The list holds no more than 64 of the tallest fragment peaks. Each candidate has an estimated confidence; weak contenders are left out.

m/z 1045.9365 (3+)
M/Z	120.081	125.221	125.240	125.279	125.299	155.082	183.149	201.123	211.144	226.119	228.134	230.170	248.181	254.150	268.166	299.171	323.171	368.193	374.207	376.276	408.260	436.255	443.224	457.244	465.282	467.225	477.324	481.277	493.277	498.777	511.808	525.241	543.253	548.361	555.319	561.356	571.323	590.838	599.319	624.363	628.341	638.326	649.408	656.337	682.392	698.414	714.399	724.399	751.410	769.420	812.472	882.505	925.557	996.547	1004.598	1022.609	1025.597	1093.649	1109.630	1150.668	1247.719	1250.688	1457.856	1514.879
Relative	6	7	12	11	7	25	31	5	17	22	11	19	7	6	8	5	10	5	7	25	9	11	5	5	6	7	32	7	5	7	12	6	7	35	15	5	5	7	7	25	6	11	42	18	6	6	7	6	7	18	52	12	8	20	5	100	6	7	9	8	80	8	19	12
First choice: LSGGQGGVIINIASLAGLGPLPGAPIYTATK(+229.16) (99%)
PTMs: a TMT 6/10/11-plex tag on K31
Elemental formula: C140[13C]4H240N35[15N]O41
Intensity explained: 80%
Bonds covered: 19 of 30
Protein: 15-hydroxyprostaglandin dehydrogenase [NAD(+)] (zgc:56585, A0A8C5B5R8)
Position in protein: 207-237
Organism: Gadus morhua
Neutral mass: 3134.788 Da
Ion assignments:
  376.276 y1
  477.324 y2
  548.361 y3
  649.408 y4
  812.472 y5
  925.557 y6
  1022.609 y7
  511.808 y7 2+
  1093.649 y8
  1150.668 y9
  1247.719 y10
  624.363 y10 2+
  1457.856 y12
  1514.879 y13
  201.123 b2
  443.224 b5
  656.337 b8
  769.420 b9
  882.505 b10
  996.547 b11
  1109.630 b12
  1004.598 y7-H2O
  638.326 b8-H2O
  751.410 b9-H2O
  628.341 a8
  155.082 int GP
  183.149 int PL-CO
  211.144 int PL
  226.119 int PGA
  228.134 int IN
  268.166 int LGP
  299.171 int NIA
  323.171 int PGAP
  374.207 int PIY
  436.255 int PLPGA
  599.319 int PGAPIY
  230.170 intact tag

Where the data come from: Derived from Gadus morhua. Experimental condition: material: liver. Protein digestion was performed with trypsin. Which instrument and fragmentation? Q Exactive and HCD.